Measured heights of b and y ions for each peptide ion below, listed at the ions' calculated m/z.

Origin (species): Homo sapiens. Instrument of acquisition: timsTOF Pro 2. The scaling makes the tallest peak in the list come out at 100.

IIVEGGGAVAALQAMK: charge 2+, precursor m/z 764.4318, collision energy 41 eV
227.175 96 b2
326.244 54 b3
349.190 20 y3
455.286 40 b4
477.249 61 y4
569.329 41 b6
590.333 45 y5
626.351 76 b7
661.370 100 y6
697.388 43 b8
732.407 41 y7
831.476 7 y8
902.513 27 y9
938.531 92 b11
959.534 24 y10
1016.556 47 y11
1073.577 59 y12
1202.620 16 y13
1301.688 45 y14

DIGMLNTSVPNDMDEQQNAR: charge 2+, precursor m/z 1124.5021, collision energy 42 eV
360.199 76 y3
488.258 33 y4
530.264 69 b5
616.316 71 y5
644.307 39 b6
745.355 38 b7
745.359 44 y6
832.387 40 b8
860.386 27 y7
931.455 44 b9
1106.453 100 y9
1317.549 56 y11
1388.618 8 b13
1416.617 59 y12
1503.649 9 y13

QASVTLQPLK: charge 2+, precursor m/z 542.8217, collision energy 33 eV
260.197 100 y2
287.135 98 b3
357.250 72 y3
485.308 58 y4
487.251 85 b5
598.392 11 y5
699.440 51 y6
798.508 65 y7
885.540 22 y8
938.531 61 b9
956.578 63 y9

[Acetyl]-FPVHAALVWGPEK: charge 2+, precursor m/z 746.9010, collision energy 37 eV
616.309 100 y5
665.341 66 b6
715.377 66 y6
828.461 64 y7
899.499 70 y8
970.536 85 y9

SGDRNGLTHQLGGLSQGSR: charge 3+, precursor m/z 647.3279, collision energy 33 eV
469.726 62 b9^2+
530.232 44 b5
533.755 61 b10^2+
534.263 47 y5
590.297 87 b11^2+
647.318 100 b13^2+
647.347 33 y6
704.369 56 y7
761.390 60 y8
801.385 38 b8
874.474 25 y9
938.444 42 b9
1002.533 35 y10

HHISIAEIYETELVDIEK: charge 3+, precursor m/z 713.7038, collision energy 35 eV
275.125 97 b2
330.185 100 b6^2+
388.209 54 b3
389.239 35 y3
394.706 54 b7^2+
451.248 47 b8^2+
475.241 66 b4
504.266 59 y4
538.280 79 y9^2+
588.325 45 b5
597.301 62 b10^2+
603.335 24 y5
619.811 94 y10^2+
659.362 58 b6
712.346 78 b12^2+
716.419 24 y6
788.405 86 b7
845.461 58 y7
901.489 46 b8
932.993 22 y16^2+
946.509 36 y8
1064.552 39 b9
1075.552 50 y9
1238.615 43 y10

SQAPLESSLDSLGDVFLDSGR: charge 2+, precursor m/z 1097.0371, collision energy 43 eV
232.140 76 y2
319.172 44 y3
547.283 63 y5
626.314 24 b6
694.352 74 y6
713.346 14 b7
908.447 33 y8
965.469 100 y9
1115.521 40 b11
1165.585 59 y11
1280.612 29 y12
1285.627 10 b13
1393.696 44 y13
1567.760 31 y15

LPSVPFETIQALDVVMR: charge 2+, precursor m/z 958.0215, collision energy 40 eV
298.176 64 b3
397.245 100 b4
504.296 24 y4
770.408 19 b7
803.444 33 y7
871.456 53 b8
931.503 65 y8
1518.798 57 y13

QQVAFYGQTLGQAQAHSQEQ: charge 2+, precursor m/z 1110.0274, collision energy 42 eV
276.119 44 y2
356.193 94 b3
404.178 55 y3
491.210 50 y4
628.269 62 y5
699.306 100 y6
737.362 38 b6
794.383 55 b7
827.364 28 y7
898.401 73 y8
1023.489 65 b9
1026.460 42 y9
1083.481 48 y10
1136.573 8 b10
1196.565 43 y11
1482.693 18 y14